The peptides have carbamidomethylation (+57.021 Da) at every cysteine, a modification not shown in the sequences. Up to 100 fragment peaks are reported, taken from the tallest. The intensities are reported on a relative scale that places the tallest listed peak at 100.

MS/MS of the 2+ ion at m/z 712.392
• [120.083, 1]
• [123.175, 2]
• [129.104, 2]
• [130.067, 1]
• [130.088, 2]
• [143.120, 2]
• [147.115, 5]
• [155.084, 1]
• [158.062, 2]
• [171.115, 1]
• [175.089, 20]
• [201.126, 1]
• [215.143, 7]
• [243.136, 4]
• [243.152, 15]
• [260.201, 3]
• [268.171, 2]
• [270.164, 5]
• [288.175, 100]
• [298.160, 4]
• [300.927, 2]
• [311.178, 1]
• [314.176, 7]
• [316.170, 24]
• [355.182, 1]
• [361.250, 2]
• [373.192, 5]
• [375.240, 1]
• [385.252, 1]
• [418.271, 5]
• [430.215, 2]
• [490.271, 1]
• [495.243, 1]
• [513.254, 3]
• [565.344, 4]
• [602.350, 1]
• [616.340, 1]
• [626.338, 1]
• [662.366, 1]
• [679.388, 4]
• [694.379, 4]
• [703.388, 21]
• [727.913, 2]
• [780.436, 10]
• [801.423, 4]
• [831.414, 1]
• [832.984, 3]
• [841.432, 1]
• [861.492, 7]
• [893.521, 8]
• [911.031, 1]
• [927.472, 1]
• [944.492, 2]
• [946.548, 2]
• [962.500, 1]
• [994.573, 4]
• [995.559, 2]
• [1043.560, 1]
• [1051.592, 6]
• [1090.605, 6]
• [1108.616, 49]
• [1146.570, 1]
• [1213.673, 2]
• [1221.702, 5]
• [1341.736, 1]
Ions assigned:
147.115: y1 +K
260.201: y2 +I
361.250: y3 +T
418.271: y4 +G
565.344: y5 +F
679.388: y6 +N
780.436: y7 +T
893.521: y8 +L
994.573: y9 +T
1051.592: y10 +G
1108.616: y11 +G
1221.702: y12 +L
316.170: b2 +W[+15.9949]L
373.192: b3 +G
430.215: b4 +G
129.104: y1-H2O
130.088: y1-NH3
662.366: y6-NH3
1090.605: y11-H2O
602.350: y12-H2O^2
298.160: b2-H2O
355.182: b3-H2O
513.254: b5-H2O
626.338: b6-H2O
841.432: b8-H2O
1146.570: b11-H2O
175.089: a1
288.175: a2
703.388: p-H2O^2
143.120: int. LG-CO
171.115: int. LG
215.143: int. TL
120.083: Imm-F
Candidate sequences:
- W[+15.9949]LGGTLTNFGTIK [0.90]
Modified residues: oxidation on W1 | Chemical formula: C66H102N16O19 | Calculated monoisotopic mass: 1422.7507 Da | Bond coverage: 12 of 12 | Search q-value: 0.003 | From protein: Small ribosomal subunit protein uS2 (rpsB, A0A1D2K665) | Precursor neutral mass: 1422.769 Da

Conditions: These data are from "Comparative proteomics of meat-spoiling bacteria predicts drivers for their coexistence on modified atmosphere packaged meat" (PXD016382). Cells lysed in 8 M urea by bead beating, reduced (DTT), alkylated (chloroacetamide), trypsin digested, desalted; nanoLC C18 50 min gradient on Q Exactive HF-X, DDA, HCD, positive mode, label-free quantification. Sample conditions: material: bacterial cells; medium: meat simulation medium; time: exponential growth phase. The proteins had been digested by trypsin. Fragmentation was carried out by HCD, with Q Exactive HF-X as the instrument.